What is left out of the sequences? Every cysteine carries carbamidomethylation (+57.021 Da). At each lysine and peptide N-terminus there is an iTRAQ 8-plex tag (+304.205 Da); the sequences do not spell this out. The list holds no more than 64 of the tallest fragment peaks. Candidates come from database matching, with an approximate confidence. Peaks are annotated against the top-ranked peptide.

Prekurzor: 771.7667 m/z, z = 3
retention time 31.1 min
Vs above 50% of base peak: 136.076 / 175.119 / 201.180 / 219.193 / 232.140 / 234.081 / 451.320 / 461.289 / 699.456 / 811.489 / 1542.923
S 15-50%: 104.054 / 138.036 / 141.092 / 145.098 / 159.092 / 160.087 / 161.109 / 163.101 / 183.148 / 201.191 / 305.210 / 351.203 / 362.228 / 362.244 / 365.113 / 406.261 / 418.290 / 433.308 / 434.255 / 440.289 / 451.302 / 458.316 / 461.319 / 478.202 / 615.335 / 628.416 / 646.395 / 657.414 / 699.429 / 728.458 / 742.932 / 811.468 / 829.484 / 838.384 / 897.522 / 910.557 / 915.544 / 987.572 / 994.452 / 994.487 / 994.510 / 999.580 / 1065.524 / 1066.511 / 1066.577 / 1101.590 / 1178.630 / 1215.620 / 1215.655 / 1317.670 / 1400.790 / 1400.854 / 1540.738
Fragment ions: 175.119 y1, 305.210 intact tag, 362.228 b1, 433.308 a2, 458.316 y4, 628.416 y6, 657.414 b4, 699.456 y7, 728.458 b5, 811.489 b6-18, 897.522 y9-18, 910.557 b7-18, 915.544 y9, 1101.590 y11, 1215.620 y12
Best hit: GVPVATVAVNN(+0.98)ATN(+0.98)AGLLAVR
Confidence in the match: fair, 75%
Runners-up: GVPVATVAVN(+0.98)NATN(+0.98)AGLLAVR, speculative, 10%; GVPVATVAVN(+0.98)N(+0.98)ATNAGLLAVR, speculative, 5%
Too few site-determining ions to place the modification firmly.

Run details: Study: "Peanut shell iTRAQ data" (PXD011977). Organism of origin: Arachis hypogaea. The peptides come from proteins digested with trypsin. Instrument used: TripleTOF 5600.